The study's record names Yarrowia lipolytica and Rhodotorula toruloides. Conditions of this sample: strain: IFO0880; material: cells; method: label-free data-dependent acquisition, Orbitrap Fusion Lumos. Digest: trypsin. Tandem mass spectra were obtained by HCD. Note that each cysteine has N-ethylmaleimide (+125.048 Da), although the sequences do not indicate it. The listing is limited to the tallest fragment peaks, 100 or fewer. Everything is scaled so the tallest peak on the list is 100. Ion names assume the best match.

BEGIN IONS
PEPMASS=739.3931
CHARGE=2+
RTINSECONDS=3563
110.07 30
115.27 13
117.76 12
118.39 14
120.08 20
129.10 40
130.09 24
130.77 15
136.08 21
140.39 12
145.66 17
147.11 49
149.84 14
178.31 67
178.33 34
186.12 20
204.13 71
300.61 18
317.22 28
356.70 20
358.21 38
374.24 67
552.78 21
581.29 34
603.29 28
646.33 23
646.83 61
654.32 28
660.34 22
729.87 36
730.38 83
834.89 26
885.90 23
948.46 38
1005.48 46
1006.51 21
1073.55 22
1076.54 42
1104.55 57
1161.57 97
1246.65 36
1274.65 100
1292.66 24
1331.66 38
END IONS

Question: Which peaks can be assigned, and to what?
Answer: {"1274.65": "b12", "1161.57": "b11", "730.38": "parent-H2O^2", "204.13": "y2", "374.24": "y4", "646.83": "y12-NH3^2", "1104.55": "b10", "147.11": "y1", "1005.48": "b9", "129.10": "y1-H2O", "1331.66": "b13", "948.46": "b8", "581.29": "b11^2", "317.22": "y3", "130.09": "y1-NH3", "1292.66": "y12-NH3", "646.33": "y12-H2O^2", "552.78": "b10^2", "1006.51": "y10", "120.08": "F immonium", "186.12": "y2-H2O"}

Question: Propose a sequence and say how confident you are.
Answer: PAFREEFAGVGLGK - near certain

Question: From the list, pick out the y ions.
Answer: y1, y2, y3, y4 and y10.